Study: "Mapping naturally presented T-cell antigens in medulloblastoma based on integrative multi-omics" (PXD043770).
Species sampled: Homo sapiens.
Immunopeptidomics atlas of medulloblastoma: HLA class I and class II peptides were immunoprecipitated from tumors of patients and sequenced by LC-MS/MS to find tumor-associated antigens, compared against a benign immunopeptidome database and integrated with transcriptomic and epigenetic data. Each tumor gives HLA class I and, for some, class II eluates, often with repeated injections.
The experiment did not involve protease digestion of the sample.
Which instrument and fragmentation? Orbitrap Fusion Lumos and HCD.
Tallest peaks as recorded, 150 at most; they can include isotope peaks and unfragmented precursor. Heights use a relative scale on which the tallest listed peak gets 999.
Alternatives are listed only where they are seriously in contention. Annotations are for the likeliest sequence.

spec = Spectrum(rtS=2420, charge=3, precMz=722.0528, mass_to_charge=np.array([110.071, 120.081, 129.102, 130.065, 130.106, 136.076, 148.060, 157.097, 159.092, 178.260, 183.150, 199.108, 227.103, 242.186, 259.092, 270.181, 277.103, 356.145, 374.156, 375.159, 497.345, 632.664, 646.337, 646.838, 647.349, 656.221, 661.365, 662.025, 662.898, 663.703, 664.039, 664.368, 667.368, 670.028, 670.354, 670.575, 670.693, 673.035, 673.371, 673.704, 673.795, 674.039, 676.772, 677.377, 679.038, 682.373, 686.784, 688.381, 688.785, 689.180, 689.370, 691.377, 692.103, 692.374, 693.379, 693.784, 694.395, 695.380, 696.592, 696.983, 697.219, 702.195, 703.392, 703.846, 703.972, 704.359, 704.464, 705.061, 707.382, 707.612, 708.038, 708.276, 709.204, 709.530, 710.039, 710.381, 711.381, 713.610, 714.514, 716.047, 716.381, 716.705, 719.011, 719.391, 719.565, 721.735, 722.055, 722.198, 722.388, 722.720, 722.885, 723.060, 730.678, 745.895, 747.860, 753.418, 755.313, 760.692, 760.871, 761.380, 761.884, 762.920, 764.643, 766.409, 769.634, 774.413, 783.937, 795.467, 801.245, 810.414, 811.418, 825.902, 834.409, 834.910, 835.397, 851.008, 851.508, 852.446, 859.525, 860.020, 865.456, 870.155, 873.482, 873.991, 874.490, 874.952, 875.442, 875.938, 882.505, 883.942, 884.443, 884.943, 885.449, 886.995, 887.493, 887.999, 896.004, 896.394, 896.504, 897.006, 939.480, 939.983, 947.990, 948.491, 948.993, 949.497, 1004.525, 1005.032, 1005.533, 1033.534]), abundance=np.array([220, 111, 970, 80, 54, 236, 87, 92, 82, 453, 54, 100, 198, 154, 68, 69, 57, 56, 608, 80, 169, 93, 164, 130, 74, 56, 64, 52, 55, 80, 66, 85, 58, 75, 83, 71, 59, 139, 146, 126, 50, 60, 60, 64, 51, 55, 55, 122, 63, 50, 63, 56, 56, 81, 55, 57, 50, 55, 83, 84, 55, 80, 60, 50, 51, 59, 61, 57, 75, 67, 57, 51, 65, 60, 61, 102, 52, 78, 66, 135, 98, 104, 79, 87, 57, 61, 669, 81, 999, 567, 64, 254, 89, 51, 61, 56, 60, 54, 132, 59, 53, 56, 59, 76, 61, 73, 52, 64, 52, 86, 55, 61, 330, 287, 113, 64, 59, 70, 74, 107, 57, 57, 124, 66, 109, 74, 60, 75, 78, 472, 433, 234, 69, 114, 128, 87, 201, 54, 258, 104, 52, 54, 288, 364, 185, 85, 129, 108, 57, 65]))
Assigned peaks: y1 at 148.06, y2 at 277.10, y3 at 374.16, y11++ at 646.34, y12++ at 703.85, y13++ at 760.87, y14++ at 834.41, y15++ at 883.94, y16++ at 947.99, y17+++ at 670.03, b2 at 157.10, b3 at 270.18, b5 at 497.35, b8 at 873.48, b9 at 1004.53, b12++ at 694.40, b16++ at 896.00, y2-H2O at 259.09, y3-H2O at 356.15, y16-NH3++ at 939.48, b16-H2O++ at 887.00, a2 at 129.10, a3 at 242.19, precursor-H2O+++ at 716.05, precursor+++ at 722.06, int TP at 199.11, int PE at 227.10, F immonium at 120.08, a2 M+1 at 130.11, y3 M+1 at 375.16, y11++ M+1 at 646.84, precursor-H2O+++ M+1 at 716.38, precursor+++ M+1 at 722.39, precursor+++ M+2 at 722.72, precursor+++ M+3 at 723.06, y13++ M+1 at 761.38, y13++ M+2 at 761.88, y14++ M+1 at 834.91, b8 M+1 at 874.49, y15++ M+1 at 884.44, y15++ M+2 at 884.94, y15++ M+3 at 885.45, b16-H2O++ M+1 at 887.49, b16-H2O++ M+2 at 888.00, b16++ M+1 at 896.50, b16++ M+2 at 897.01, y16-NH3++ M+1 at 939.98, y16++ M+1 at 948.49, y16++ M+2 at 948.99, y16++ M+3 at 949.50, b9 M+1 at 1005.53
Shortlist:
1. GVIKVFNDMKVRKSSTPEE, probability 99%
PTMs: none
Error: +0.4 ppm
Matched intensity: 58%
Protein: Cofilin-1 (CFL1, P23528)
Neutral mass: 2163.137 Da
Order taken from the database: G1-V2, K10-R12, K13-T16